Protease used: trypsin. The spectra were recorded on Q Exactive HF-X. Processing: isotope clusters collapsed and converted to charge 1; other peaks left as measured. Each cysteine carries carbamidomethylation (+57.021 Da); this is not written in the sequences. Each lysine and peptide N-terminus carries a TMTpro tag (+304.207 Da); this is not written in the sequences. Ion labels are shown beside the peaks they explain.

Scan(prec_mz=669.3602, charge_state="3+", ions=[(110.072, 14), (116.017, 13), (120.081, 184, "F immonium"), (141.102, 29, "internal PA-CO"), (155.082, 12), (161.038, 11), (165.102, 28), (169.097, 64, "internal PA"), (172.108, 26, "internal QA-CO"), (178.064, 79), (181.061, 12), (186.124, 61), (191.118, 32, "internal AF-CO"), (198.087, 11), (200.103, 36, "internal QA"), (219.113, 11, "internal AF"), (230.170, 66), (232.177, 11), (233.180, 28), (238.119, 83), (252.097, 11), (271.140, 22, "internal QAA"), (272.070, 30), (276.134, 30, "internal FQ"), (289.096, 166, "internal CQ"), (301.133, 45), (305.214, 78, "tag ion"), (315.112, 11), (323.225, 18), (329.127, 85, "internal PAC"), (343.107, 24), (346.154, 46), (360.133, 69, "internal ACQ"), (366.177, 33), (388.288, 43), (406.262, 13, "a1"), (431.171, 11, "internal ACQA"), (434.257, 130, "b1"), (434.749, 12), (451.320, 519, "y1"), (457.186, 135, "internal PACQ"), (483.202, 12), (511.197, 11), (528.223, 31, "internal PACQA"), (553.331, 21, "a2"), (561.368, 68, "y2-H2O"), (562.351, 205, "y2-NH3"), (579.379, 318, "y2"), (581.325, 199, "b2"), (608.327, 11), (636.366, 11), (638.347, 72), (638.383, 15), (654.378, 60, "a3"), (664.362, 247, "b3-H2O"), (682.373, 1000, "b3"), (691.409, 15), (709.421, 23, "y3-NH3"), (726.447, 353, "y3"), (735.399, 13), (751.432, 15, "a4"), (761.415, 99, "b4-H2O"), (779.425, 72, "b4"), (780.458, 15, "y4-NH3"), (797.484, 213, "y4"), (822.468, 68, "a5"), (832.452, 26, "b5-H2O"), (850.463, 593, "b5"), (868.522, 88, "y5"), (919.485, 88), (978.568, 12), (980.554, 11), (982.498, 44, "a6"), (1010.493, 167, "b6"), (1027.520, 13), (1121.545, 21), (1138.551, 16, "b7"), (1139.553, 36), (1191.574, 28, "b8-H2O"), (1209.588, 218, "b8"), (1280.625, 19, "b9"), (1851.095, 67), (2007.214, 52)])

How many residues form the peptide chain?
The peptide is 12 residues long.

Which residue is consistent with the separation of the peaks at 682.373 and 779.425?
Gap: 97.052 | Match: proline (P) | Residue mass: 97.053

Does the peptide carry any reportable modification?
Modifications to report: none.

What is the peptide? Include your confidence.
EFTPACQAAFQK
Reliability: 99%
Other candidates: none found

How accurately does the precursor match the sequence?
Error in ppm: 0.0 (calculated m/z 669.3602).

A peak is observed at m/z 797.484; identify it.
That's y4 at m/z 797.484, in other words the last 4 residues (AFQK), charge 1+.